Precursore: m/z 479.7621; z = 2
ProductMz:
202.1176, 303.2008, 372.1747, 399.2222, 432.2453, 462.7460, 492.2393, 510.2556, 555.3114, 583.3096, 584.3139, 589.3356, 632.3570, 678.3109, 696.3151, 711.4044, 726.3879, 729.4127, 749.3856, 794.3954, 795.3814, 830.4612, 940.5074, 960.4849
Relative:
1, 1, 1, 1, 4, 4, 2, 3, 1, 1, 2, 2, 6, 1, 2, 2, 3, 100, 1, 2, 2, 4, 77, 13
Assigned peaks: 303.2008 y3 +GVK; 432.2453 y4 +E; 632.3570 y5 +K(+72.02); 729.4127 y6 +P; 830.4612 y7 +T; 711.4044 y6-H2O; 510.2556 b4-NH3; 696.3151 b6-NH3; 794.3954 b7-H2O; 795.3814 b7-NH3; 202.1176 a2; 399.2222 internal TPK(+72.02); 583.3096 internal PK(+72.02)EGV
Best match: QTPK(+72.02)EGVK (moderate)
Precursor neutral mass: 957.510 Da

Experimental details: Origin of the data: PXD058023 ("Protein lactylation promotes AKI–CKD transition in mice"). Sample organism: Mus musculus. Recorded for this sample: material: kidney. The proteins had been digested by trypsin. Note that the instrument was timsTOF Pro. Note that fragments of known charge are reported as if singly charged.